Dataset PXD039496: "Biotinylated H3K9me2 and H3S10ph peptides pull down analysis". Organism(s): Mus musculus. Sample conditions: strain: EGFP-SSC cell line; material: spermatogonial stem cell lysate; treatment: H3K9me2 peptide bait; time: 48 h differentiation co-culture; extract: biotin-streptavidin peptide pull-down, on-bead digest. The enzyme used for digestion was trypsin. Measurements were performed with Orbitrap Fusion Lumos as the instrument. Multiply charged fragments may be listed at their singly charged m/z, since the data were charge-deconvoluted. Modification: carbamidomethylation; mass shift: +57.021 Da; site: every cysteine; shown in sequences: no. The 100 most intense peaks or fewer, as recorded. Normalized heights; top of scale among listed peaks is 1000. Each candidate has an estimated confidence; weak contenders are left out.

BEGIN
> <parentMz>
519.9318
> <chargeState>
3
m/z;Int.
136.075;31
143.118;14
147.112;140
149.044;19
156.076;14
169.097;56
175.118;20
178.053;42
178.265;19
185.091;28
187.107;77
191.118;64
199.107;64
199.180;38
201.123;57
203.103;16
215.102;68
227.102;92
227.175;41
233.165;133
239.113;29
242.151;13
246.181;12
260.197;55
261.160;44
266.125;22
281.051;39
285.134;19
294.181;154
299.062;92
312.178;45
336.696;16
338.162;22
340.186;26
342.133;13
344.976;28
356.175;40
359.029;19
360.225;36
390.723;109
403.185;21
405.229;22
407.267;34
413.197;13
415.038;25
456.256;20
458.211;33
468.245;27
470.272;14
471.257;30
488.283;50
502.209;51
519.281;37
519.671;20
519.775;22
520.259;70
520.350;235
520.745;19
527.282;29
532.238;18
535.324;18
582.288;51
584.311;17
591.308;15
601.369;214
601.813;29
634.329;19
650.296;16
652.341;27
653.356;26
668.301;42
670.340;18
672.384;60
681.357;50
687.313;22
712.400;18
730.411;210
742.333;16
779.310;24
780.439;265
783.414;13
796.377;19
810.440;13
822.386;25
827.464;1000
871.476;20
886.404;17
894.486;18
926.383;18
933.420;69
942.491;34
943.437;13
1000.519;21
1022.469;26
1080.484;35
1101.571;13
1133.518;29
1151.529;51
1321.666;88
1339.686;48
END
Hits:
* AFHTTEAQHQFLK (confidence 0.99)
Modified residues: none
Elemental formula: C71H104N20O20
Calculated monoisotopic mass: 1556.7736 Da
Precursor error: -0.0 ppm
Cleavages seen: 10 of 12
Observed mass: 1556.774 Da
Peak annotations: 147.112 y1, 260.197 y2, 407.267 y3, 535.324 y4, 672.384 y5, 336.696 y5^2+, 871.476 y7, 1000.519 y8, 1101.571 y9, 601.813 y10^2+, 1339.686 y11, 670.340 y11^2+, 356.175 b3, 687.313 b6, 886.404 b8, 1151.529 b10, 783.414 y6-NH3, 1321.666 y11-H2O, 338.162 b3-H2O, 1133.518 b10-H2O, 191.118 a2